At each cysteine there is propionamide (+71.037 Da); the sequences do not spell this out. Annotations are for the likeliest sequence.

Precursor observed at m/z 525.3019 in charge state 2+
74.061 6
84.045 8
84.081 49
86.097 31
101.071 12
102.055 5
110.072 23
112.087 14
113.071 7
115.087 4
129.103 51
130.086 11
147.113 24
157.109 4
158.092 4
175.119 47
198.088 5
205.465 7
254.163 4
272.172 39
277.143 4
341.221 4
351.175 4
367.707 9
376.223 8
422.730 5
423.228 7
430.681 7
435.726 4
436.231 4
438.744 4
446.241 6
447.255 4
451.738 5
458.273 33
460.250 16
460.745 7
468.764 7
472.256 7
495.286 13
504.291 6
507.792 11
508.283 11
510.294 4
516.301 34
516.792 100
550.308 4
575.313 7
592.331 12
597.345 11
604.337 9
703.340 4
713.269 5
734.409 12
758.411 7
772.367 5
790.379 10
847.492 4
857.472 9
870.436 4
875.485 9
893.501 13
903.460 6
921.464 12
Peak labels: 84.045 is imm(Q-NH3); 86.097 is imm(L/I); 101.071 is imm(Q); 110.072 is imm(H); 112.087 is imm(R-NH3); 157.109 is y1-H2O; 158.092 is y1-NH3; 175.119 is y1; 254.163 is int. RP; 367.707 is y6-NH3++; 376.223 is y6++; 436.231 is b4; 458.273 is y4; 460.250 is y8-NH3++; 468.764 is y8++; 516.301 is parent-H2O++; 516.792 is parent-NH3++; 592.331 is b5; 597.345 is y5-NH3; 734.409 is y6-NH3; 847.492 is a8; 857.472 is b8-H2O; 875.485 is b8
Rank 1: LGQHRPVSR [strong, 95%]
PTMs: none | Formula: C44H76N18O12 | Calculated monoisotopic mass: 1048.5890 Da | Error: +0.2 ppm | Intensity explained: 50% | Bonds covered: 5 of 8 | Source protein: Mediator of RNA polymerase II transcription subunit 13 (MED13, Q9UHV7) | Precursor neutral mass: 1048.589 Da | Residues the ladder does not order: G2-Q3, P6-S8

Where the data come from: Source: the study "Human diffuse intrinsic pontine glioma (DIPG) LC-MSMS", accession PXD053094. Sample: Homo sapiens. Conditions of this sample: material: anti-Flag immunoprecipitate from whole-cell lysate; extract: Flag affinity pull-down, SDS-PAGE gel bands. The peptides result from digestion with trypsin. Note that the data were acquired on Q Exactive HF with HCD fragmentation.